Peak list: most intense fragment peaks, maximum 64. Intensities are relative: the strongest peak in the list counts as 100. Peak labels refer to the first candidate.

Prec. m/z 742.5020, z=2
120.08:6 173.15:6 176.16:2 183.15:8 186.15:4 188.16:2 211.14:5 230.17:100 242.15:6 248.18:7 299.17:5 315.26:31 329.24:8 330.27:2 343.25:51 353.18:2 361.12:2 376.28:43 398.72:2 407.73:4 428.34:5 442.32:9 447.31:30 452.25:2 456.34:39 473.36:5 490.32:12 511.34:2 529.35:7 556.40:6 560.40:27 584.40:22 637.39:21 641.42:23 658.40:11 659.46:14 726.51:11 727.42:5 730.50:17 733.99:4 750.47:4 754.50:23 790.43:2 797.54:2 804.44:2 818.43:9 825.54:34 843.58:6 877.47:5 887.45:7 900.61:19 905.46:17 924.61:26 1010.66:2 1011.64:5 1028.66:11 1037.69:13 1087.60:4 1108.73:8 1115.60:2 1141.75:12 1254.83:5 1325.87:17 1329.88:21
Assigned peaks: 376.28 (y_1+); 447.31 (y_2+); 560.40 (y_3+); 659.46 (y_4+); 730.50 (y_5+); 843.58 (y_6+); 900.61 (y_7+); 1028.66 (y_8+); 1141.75 (y_9+); 343.25 (b_1+); 456.34 (b_2+); 584.40 (b_3+); 641.42 (b_4+); 754.50 (b_5+); 825.54 (b_6+); 924.61 (b_7+); 1037.69 (b_8+); 1108.73 (b_9+); 1011.64 (y_8-NH3+); 315.26 (a_1+); 428.34 (a_2+); 556.40 (a_3+); 726.51 (a_5+); 797.54 (a_6+); 733.99 (p-NH3++); 242.15 (int LQ); 299.17 (int LQG); 230.17 (intact tag)
Peptide candidates: {"[TMT6plex]-LLQGLAVLAK[TMT6plex]": "99%"}
Modifications: a TMT 6/10/11-plex tag on the N-terminus and a TMT 6/10/11-plex tag on K10
Calculated mass: 1482.9903 Da
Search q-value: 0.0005
From protein: Protein dpy-30 homolog (DPY30, Q9C005)
Location: 65-74
Peptide ends: one end was not made by the enzyme
Stretches of unproven order: none

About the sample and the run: The sample is from Homo sapiens. Sample conditions: material: lung tissue; clinical group: never-smoker lung adenocarcinoma without EGFR or ALK alteration; extract: tryptic peptides, high-pH reversed-phase fraction, global proteome; fraction: 12. The protease here was trypsin. Instrument: Q Exactive, HCD.